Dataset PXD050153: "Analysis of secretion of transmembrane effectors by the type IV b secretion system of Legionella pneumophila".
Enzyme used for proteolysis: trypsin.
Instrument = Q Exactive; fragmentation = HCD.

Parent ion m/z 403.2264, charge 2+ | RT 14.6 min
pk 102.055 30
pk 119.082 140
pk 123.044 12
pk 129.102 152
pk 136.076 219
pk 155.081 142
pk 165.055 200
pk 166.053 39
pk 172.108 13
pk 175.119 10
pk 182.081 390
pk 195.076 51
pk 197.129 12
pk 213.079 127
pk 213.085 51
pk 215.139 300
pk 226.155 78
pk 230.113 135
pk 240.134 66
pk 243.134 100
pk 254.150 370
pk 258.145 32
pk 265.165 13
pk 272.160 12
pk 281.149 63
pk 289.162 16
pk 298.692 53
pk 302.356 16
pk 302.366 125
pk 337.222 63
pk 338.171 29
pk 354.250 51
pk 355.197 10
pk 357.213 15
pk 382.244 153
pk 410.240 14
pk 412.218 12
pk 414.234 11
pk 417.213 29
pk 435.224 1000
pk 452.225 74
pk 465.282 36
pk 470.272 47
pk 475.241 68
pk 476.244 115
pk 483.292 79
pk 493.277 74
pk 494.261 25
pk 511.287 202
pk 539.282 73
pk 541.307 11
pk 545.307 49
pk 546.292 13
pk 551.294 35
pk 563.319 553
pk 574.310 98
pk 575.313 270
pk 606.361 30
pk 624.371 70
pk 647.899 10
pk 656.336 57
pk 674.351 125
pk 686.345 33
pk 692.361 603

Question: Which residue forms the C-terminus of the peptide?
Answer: Tyrosine (Y).

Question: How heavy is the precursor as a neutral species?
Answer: Neutral mass = 2 × (m/z − 1.00728) = 804.438 Da.

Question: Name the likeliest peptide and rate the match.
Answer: {"IEKPGVY": "almost certain, 99%"}

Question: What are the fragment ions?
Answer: 182.08 = y1+ +Y; 281.15 = y2+ +V; 338.17 = y3+ +G; 435.22 = y4+ +P; 563.32 = y5+ +K; 692.36 = y6+ +E; 243.13 = b2+ +IE; 624.37 = b6+; 417.21 = y4-H2O+; 546.29 = y5-NH3+; 674.35 = y6-H2O+; 254.15 = b5-H2O++; 606.36 = b6-H2O+; 215.14 = a2+; 155.08 = int PG; 226.16 = int KP; 240.13 = int EK-H2O; 258.15 = int EK; 355.20 = int EKP; 382.24 = int KPGV; 412.22 = int EKPG; 102.06 = Imm-E; 136.08 = Imm-Y

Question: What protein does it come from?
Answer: Cytochrome c oxidase subunit 2 (coxB, A0A2S6EUF6), residues 220 to 226 (other genes whose proteins hold it: 1).